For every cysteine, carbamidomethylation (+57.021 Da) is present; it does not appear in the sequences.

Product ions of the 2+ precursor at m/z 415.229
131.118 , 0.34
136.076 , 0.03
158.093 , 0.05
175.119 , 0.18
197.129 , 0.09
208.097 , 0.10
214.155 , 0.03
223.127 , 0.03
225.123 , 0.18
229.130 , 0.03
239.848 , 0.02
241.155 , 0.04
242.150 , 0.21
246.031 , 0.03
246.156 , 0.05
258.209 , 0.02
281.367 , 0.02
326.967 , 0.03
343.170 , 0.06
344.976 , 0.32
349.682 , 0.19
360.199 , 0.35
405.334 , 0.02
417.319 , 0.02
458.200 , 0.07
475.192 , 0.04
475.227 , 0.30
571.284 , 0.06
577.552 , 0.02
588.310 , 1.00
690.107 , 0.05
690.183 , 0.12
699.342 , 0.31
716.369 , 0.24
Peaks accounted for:
- 588.31: y5
- 360.20: y3
- 699.34: y6-NH3
- 475.23: y4
- 716.37: y6
- 242.15: b2
- 349.68: y6-H2O++
- 225.12: b2-NH3
- 175.12: y1
- 458.20: y4-NH3
- 343.17: y3-NH3
- 571.28: y5-NH3
- 158.09: y1-NH3
- 246.16: y2
- 229.13: y2-NH3
- 214.16: a2
Best match: LQIDNAR
Conf.: 0.99
Modifications: none | Formula: C34H60N12O12 | Calculated monoisotopic mass: 828.4454 Da | Explained intensity: 71% | Cleavages seen: 6 of 6 | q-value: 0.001 | Neutral mass: 828.443 Da | Residues the ladder does not order: none

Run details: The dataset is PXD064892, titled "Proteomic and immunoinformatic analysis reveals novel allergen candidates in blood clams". The digest was prepared with trypsin. Instrument: Orbitrap Exploris 240.